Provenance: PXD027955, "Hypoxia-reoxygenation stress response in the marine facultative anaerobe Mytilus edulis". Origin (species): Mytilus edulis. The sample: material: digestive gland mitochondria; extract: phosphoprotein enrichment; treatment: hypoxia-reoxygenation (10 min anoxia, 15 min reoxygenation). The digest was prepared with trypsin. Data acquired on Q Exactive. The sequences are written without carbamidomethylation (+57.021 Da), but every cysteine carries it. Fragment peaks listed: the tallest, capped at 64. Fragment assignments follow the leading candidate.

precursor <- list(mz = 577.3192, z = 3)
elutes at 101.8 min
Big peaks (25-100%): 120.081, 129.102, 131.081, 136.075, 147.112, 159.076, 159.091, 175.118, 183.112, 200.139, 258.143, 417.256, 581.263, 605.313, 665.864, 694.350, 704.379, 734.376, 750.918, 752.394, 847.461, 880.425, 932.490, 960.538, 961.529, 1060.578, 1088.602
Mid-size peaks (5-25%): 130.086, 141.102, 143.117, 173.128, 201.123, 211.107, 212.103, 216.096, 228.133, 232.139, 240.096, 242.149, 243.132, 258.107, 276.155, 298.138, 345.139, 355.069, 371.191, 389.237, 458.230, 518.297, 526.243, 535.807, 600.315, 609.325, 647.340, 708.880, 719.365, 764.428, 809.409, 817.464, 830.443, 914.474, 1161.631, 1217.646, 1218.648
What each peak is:
y1 +K: 147.112
y3 +NR: 417.256
y5 +TE: 647.340
y6 +S: 734.376
y7 +L: 847.461
y8 +I: 960.538
y9 +Q: 1088.602
y10 +E: 1217.646
y10^2: 609.325
y11^2 +L: 665.864
y13^2 +GL: 750.918
b2 +AS: 159.076
y1-H2O: 129.102
y1-NH3: 130.086
y7-NH3: 830.443
y10-H2O^2: 600.315
b3-H2O: 212.103
b8-H2O: 752.394
a2: 131.081
int(SAG): 216.096
int(AGL): 242.149
int(TEN): 345.139
int(LEQ): 371.191
Putative IDs:
1. ASAGLLEQILSTENRK	high
Modifications: none
Theoretical neutral mass: 1728.9370 Da
Precursor error: -0.7 ppm
Explained intensity: 47%
Backbone bonds with an ion: 11 of 15
Source protein: ADP-ribosyl cyclase/cyclic ADP-ribose hydrolase (MEDL_1258, A0A8S3PPX2)
Protein's organism: Mytilus edulis
Observed mass: 1728.936 Da
Order taken from the database: A1-S2, G4-L5, T12-E13, N14-R15